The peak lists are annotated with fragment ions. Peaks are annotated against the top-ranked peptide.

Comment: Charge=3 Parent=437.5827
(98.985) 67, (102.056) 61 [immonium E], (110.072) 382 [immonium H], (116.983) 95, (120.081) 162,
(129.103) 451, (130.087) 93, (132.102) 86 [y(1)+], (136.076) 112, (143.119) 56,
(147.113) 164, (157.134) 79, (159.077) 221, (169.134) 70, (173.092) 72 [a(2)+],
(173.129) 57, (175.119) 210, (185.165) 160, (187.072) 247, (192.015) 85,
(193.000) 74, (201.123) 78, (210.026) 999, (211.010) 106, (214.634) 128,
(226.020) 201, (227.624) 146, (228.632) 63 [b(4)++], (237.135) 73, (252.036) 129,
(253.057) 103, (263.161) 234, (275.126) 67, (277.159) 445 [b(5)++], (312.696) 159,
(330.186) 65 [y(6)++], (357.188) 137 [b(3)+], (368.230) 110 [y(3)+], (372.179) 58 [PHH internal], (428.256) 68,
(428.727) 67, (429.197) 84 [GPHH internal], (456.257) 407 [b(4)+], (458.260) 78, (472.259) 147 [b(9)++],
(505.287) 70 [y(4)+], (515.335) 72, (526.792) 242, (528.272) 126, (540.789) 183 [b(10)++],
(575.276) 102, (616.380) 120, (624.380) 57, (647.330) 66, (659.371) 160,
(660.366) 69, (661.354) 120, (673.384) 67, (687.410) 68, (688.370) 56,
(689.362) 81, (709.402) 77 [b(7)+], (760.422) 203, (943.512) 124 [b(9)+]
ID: AERVPVGPHHVL
Probability correct: 99%
Molecular formula: C59H95N19O15; Theoretical neutral mass: 1309.7255 Da; Error: +0.6 ppm; Backbone bonds with an ion: 9 of 11; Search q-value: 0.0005; Protein match: Sorting nexin 1 (SNX1, D8LM83); Residues: 154-165; Cleavage: one end was not made by the enzyme

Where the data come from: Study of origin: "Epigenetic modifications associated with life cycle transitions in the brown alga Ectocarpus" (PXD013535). Organism of origin: Ectocarpus siliculosus. Sample conditions: strain: Ec32; material: histones from isolated nuclei; extract: acid-extracted histones, SDS-PAGE gel band, protease digest. The enzyme used for digestion was trypsin. The spectra come from Q Exactive HF-X, and fragmentation was by HCD.